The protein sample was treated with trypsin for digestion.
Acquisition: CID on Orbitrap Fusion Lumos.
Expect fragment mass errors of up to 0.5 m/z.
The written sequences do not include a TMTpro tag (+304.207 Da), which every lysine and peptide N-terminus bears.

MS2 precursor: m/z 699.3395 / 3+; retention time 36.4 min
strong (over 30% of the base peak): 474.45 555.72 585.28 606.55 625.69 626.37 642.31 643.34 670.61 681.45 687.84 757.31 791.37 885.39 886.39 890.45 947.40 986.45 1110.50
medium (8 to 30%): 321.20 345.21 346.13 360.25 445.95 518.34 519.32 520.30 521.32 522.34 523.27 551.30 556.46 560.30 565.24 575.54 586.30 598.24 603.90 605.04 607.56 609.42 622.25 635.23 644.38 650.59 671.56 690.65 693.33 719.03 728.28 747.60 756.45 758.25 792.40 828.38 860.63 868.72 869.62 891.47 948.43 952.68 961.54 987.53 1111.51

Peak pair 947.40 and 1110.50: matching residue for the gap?
The spacing of 163.10 matches tyrosine (Y), whose residue mass is 163.06.

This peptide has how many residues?
A total of 18 residues.

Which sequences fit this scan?
GDQGEVGYTGADGPQGQR
Probability: 99%
Alternative assignments: n/a

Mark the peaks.
360.25 y3, 575.54 y11++, 585.28 y5, 586.30 y5 isotope, 603.90 y12++, 606.55 b9++, 642.31 y6, 643.34 y6 isotope, 670.61 b11++, 693.33 precursor-H2O+++, 719.03 b12-H2O++, 728.28 b12++, 756.45 b13++, 757.31 y7, 758.25 y7 isotope, 791.37 b5, 792.40 b5 isotope, 828.38 y8, 885.39 y9, 886.39 y9 isotope, 890.45 b6, 891.47 b6 isotope, 947.40 b7, 948.43 b7 isotope, 961.54 b17++, 986.45 y10, 987.53 y10 isotope, 1110.50 b8, 1111.51 b8 isotope

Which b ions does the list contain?
b5, b6, b7, b8, b9, b11, b12, b13 and b17.

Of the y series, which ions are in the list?
y3, y5, y6, y7, y8, y9, y10, y11 and y12.

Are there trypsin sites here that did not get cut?
None were missed.

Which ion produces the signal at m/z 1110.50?
Identity of m/z 1110.50: b8 - the first 8 residues (GDQGEVGY), charge 1+.